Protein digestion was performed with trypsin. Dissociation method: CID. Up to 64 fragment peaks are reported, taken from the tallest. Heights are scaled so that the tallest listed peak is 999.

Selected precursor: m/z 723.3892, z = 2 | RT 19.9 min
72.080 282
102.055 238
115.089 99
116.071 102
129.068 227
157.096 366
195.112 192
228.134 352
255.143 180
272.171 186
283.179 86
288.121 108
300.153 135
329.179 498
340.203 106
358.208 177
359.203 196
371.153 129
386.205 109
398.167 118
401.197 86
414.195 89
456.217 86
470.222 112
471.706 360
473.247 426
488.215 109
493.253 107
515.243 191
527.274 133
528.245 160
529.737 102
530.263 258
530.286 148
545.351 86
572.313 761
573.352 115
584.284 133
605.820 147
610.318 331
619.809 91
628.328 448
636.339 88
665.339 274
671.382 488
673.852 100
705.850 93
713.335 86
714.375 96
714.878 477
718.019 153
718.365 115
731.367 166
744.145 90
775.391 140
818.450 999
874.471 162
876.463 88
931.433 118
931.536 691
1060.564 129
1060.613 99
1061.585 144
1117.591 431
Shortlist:
* VGATGEIFVVNSPR: almost certain
Calculated mass: 1444.7674 Da; Precursor mass error: -2.5 ppm; Explained intensity: 67%; Backbone bonds with an ion: 12 of 13; Measured neutral mass: 1444.764 Da; Order taken from the database: P13-R14
Labelled peaks: 272.17 is y(2), 359.20 is y(3), 473.25 is y(4), 572.31 is y(5), 671.38 is y(6), 818.45 is y(7), 931.54 is y(8), 1060.56 is y(9), 1117.59 is y(10), 673.85 is y(13)++, 157.10 is b(2), 228.13 is b(3), 329.18 is b(4), 386.21 is b(5), 515.24 is b(6), 628.33 is b(7), 775.39 is b(8), 874.47 is b(9), 255.14 is y(2)-NH3, 456.22 is y(4)-NH3, 636.34 is y(12)-H2O++, 665.34 is y(13)-NH3++, 610.32 is b(7)-H2O, 358.21 is a(5), 714.38 is p-H2O++, 714.88 is p-NH3++, 300.15 is int. GEI, 72.08 is Imm-V, 102.06 is Imm-E